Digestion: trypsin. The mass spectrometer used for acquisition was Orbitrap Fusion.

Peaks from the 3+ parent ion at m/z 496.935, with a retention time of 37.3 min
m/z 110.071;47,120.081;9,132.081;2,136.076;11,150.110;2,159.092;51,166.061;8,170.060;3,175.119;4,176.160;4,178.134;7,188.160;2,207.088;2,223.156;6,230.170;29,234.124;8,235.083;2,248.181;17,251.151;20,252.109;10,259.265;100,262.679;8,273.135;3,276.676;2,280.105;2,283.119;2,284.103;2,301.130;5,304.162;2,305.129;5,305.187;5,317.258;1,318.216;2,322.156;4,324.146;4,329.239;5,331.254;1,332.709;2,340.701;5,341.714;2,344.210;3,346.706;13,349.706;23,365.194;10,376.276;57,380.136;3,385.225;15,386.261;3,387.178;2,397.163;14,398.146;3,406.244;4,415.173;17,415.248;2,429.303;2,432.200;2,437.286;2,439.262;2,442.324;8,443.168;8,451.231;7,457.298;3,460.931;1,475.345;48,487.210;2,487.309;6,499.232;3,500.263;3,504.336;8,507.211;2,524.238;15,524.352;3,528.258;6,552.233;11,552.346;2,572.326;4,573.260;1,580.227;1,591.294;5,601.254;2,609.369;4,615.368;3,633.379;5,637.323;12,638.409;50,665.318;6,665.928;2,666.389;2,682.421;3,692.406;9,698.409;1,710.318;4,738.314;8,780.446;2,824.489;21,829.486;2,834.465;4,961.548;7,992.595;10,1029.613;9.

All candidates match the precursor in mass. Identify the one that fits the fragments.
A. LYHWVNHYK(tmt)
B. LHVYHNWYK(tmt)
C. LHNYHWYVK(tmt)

Answer C: LHNYHWYVK(tmt). Match counts for b and y ions: 1 for A, 2 for B and 9 for C.

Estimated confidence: high, 99%
Matched peaks:
  376.276 y1
  475.345 y2
  638.409 y3
  824.489 y4
  961.548 y5
  251.151 b2
  365.194 b3
  528.258 b4
  665.318 b5
  223.156 a2
  500.263 a4
  637.323 a5
  415.173 int HNY
  487.210 int YHW
  552.233 int HNYH
  601.254 int NYHW
  110.071 imm. H
  136.076 imm. Y
  159.092 imm. W
  230.170 whole tag